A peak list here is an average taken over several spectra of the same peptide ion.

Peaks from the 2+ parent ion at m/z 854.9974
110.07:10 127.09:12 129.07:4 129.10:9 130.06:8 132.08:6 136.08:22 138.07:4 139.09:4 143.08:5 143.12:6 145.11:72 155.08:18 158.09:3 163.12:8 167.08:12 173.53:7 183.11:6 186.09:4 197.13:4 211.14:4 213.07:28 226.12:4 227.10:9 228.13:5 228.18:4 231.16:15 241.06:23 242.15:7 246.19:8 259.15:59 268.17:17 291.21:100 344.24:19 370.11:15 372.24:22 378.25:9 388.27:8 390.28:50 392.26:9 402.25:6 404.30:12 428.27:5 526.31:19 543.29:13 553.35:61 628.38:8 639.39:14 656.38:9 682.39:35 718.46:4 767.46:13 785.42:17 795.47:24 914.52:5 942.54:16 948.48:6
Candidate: [iTRAQ4plex]-NIPGLQFLEYVK[iTRAQ4plex] (almost certain)
PTMs: an iTRAQ 4-plex tag on the N-terminus and an iTRAQ 4-plex tag on K12
Calculated mass: 1707.9803 Da
Explained intensity: 69%
Backbone bonds with an ion: 10 of 11
Order not fixed by the main ion series: P3-G4
Fragment ions: 127.09 [internal PG-CO] | 136.08 [Imm-Y] | 145.11 [cleaved tag] | 155.08 [internal PG] | 211.14 [internal IP] | 231.16 [a1] | 242.15 [internal LQ] | 259.15 [b1] | 268.17 [internal IPG] | 291.21 [y1] | 344.24 [a2] | 372.24 [b2] | 390.28 [y2] | 526.31 [b4] | 543.29 [internal PGLQF] | 553.35 [y3] | 639.39 [b5] | 656.38 [internal PGLQFL] | 682.39 [y4] | 767.46 [b6] | 795.47 [y5] | 914.52 [b7] | 942.54 [y6]

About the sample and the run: Sample source (organism): Plasmodium falciparum. Fragmentation was carried out by HCD.